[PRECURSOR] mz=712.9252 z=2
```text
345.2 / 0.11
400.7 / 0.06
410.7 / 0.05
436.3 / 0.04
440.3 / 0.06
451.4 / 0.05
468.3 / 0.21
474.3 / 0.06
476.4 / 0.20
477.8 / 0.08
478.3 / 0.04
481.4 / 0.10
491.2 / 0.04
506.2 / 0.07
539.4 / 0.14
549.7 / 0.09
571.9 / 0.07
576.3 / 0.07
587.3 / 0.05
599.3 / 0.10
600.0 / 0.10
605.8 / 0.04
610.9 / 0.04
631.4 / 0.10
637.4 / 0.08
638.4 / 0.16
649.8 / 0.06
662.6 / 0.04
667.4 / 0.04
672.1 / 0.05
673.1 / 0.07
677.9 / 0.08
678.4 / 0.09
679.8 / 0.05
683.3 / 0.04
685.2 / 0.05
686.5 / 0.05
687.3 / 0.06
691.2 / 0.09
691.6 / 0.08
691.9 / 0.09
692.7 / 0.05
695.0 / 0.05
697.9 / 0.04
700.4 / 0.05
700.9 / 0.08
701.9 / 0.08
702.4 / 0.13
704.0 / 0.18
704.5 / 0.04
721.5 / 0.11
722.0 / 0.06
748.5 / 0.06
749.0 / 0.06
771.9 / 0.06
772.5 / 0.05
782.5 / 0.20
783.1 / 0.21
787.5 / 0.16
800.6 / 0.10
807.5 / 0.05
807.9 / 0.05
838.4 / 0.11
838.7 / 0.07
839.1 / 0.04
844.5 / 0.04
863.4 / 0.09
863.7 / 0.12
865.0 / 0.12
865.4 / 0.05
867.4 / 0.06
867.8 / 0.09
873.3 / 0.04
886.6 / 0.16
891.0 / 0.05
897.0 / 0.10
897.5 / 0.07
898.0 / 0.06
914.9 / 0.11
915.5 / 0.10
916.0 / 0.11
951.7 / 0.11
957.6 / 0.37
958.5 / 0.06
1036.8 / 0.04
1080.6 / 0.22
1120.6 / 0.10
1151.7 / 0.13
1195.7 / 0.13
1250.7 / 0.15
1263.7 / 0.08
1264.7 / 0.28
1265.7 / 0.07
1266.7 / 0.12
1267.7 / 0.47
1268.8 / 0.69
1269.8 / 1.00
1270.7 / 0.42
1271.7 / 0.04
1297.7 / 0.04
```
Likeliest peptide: [TMTpro]-YAVSLIEAVR - very strong
Modifications: a TMTpro tag on the N-terminus; Molecular formula: C59[13C]7H110N14[15N]2O18; Calculated monoisotopic mass: 1423.8360 Da; Precursor mass error: -0.1 ppm; Share of listed intensity explained: 22%; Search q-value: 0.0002; Precursor neutral mass: 1423.836 Da; Residues the ladder does not order: none
Explained peaks: y9 at 957.6, b7 at 1080.6, b1 at 468.3, precursor-H2O²⁺ at 704.0, y7 at 787.5, y8 at 886.6, b3 at 638.4, b9 at 1250.7, b2 at 539.4, b8 at 1151.7, b5 at 838.4, b6 at 951.7, y3 at 345.2, y9 M+1 at 958.5, y4 at 474.3, a1 at 440.3, y5 at 587.3, y6 at 700.4

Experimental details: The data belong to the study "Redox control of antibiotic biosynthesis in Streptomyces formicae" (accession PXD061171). The sample derives from Streptomyces formicae. Sample details: material: whole-cell biomass; medium: SFM agar; time: 5 days growth. Protease: trypsin. Peptides were fragmented with CID and the spectra were recorded on Orbitrap Eclipse. Fragment m/z values are accurate only to about 0.5.